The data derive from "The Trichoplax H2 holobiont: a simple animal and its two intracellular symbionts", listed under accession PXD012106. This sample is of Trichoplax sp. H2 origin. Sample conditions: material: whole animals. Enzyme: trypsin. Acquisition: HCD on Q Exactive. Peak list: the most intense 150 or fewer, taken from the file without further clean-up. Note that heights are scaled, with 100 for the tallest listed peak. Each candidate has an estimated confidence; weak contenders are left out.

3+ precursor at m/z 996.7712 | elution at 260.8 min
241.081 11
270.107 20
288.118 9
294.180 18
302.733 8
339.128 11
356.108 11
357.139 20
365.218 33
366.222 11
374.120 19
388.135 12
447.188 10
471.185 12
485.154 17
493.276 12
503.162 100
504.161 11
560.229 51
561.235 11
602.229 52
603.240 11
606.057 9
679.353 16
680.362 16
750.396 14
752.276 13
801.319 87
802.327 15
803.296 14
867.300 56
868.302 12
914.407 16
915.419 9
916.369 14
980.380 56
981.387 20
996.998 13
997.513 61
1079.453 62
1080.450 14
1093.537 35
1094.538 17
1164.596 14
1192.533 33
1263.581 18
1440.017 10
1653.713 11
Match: (ac)-ASSSNANSSESIDTSTNEASQQAWQAFK, highly likely
Modified residues: acetylation on the N-terminus
Molecular formula: C122H186N36O52
Mass error: -3.3 ppm
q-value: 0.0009
From protein: MPN domain-containing protein (TRIADDRAFT_27810, B3S1G5)
Residues: 2-29
Fragment matches:
| m/z | ion |
|---|---|
| 294.18 | y2 +FK |
| 365.22 | y3 +A |
| 493.28 | y4 +Q |
| 679.35 | y5 +W |
| 750.40 | y6 +A |
| 1093.54 | y9 +SQQ |
| 288.12 | b3 +(ac)-ASS |
| 560.23 | b6 +SNA |
| 270.11 | b3-H2O |
| 357.14 | b4-H2O |
| 471.19 | b5-H2O |
| 366.22 | y3 M+1 |
| 561.24 | b6 M+1 |
| 1094.54 | y9 M+1 |